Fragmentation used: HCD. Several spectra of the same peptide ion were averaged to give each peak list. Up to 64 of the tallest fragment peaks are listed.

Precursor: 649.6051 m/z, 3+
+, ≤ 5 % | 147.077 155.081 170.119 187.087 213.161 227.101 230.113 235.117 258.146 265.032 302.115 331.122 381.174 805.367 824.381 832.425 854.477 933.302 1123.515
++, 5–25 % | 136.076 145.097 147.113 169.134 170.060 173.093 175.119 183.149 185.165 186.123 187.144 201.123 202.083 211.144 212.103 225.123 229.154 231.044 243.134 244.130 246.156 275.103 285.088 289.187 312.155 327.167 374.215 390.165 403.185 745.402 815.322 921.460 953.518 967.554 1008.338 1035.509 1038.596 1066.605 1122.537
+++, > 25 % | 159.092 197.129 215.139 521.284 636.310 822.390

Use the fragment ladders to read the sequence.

Precursor m/z = 649.6051, charge = 3+, neutral mass = 1945.793 Da.

y-ion series, C-terminus onward, starting at 19.018 (water plus a proton):
y1 175.119: +156.101 = R
y2 246.156: +71.037 = A
y3 374.215: +128.059 = Q
y4 521.284: +147.069 = F
y5 636.310: +115.026 = D
y6 822.390: +186.080 = W
y7 921.460: +99.070 = V
y8 1035.509: +114.049 = N
y9 1122.537: +87.028 = S
MH+ exceeds the last y ion by 824.26, corresponding to a gap that this step does not resolve

Partial sequence: [gap 824.26]SNVWDFQAR.

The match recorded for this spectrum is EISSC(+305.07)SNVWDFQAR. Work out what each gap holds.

- EISSC(+305.07): calculated 824.268, observed 824.26
The peptide's calculated mass is 1945.793 Da.

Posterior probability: 0.99
Assigned peaks: imm W 159.092; y1 175.119; internal-IS 201.123; internal-SN 202.083; a2 215.139; b2-H2O 225.123; b2 243.134; y2 246.156; internal-WD 302.115; b3-H2O 312.155; y3 374.215; y6-NH3(2+) 403.185; y4 521.284; y5 636.310; y6-NH3 805.367; y6 822.390; y7 921.460; b7-H2O 1008.338; y8 1035.509; y9 1122.537